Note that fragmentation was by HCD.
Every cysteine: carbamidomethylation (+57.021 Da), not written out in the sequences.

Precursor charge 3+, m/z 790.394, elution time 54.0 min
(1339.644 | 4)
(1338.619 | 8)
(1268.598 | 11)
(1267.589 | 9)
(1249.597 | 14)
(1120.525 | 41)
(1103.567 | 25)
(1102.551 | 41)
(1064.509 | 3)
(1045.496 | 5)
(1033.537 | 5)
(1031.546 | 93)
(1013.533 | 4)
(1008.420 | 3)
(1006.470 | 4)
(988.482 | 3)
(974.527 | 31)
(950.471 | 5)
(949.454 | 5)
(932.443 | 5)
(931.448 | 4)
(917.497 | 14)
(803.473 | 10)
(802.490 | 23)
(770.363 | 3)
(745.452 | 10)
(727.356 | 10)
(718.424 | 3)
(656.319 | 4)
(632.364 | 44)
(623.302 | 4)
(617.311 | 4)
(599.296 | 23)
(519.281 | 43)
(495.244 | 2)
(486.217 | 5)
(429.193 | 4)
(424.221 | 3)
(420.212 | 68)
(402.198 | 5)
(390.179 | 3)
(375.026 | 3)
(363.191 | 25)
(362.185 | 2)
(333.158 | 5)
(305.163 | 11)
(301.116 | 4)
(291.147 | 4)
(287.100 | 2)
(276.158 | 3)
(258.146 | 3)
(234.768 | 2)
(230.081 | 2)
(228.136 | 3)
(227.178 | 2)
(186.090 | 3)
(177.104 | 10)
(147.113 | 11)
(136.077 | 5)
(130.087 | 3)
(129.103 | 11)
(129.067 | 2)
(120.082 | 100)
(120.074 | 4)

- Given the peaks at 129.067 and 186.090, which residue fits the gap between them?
  The spacing of 57.023 matches glycine (G), whose residue mass is 57.021.

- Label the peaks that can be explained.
  y(1)+ 147.113, y(2)+ 276.158, y(3)+ 363.191, y(4)+ 420.212, y(5)+ 519.281, y(6)+ 632.364, y(7)+ 745.452, y(9)+ 917.497, y(10)+ 974.527, y(11)+ 1031.546, b(2)+ 129.067, b(3)+ 186.090, b(4)+ 333.158, b(5)+ 390.179, b(8)+ 617.311, b(12)+ 949.454, b(13)+ 1006.470, b(15)+ 1120.525, b(16)+ 1267.589, b(17)+ 1338.619, y(1)-H2O+ 129.103, y(1)-NH3+ 130.087, y(2)-H2O+ 258.146, y(4)-H2O+ 402.198, y(11)-H2O+ 1013.533, b(6)-H2O+ 429.193, b(7)-H2O+ 486.217, b(8)-H2O+ 599.296, b(9)-H2O+ 656.319, b(10)-H2O+ 727.356, b(12)-H2O+ 931.448, b(13)-H2O+ 988.482, b(14)-H2O+ 1045.496, b(16)-H2O+ 1249.597, a(4)+ 305.163, a(5)+ 362.185, internal LL 227.178, internal GGL 228.136, internal GGD 230.081, internal GGDG 287.100, internal AGGD 301.116, Imm-F 120.082, b(12)-H2O+ isotope 932.443, b(16)+ isotope 1268.598

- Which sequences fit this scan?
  {"GAGFGGGLGAGFGGGFAGGDGLLVGSEK": "99%"}

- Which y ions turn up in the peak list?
  y1, y2, y3, y4, y5, y6, y7, y9, y10 and y11.

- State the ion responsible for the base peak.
  Ion: Imm-F. m/z: 120.082. Corresponds to the immonium ion of phenylalanine.

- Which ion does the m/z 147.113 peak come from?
  The ion observed at m/z 147.113 is y(1)+. It represents the last residue (K), charge 1+.